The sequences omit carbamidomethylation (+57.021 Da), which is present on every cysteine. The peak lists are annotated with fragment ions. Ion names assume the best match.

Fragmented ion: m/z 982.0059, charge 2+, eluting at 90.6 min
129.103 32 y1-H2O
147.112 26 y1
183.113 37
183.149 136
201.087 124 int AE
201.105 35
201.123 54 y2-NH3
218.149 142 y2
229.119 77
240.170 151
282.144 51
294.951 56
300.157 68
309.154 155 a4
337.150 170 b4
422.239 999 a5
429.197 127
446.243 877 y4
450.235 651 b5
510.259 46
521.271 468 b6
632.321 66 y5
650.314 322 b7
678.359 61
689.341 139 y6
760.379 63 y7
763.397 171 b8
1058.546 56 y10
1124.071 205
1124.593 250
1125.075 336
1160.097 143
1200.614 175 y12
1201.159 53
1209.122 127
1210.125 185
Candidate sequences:
  [-17.0265]-QAGPIAEIAAANIAGWPMAK | high, 99%
Molecular formula: C89H139N23O25S; Calculated monoisotopic mass: 1962.0033 Da; Error: -3.1 ppm; Measured neutral mass: 1961.997 Da; Order not shown by the fragments: Q1-P4, A11-I13, P17-M18

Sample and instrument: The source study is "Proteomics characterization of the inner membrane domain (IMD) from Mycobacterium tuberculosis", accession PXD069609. Sample source (organism): Mycobacterium tuberculosis TBR27. Digestion: trypsin. Note that the instrument was Q Exactive.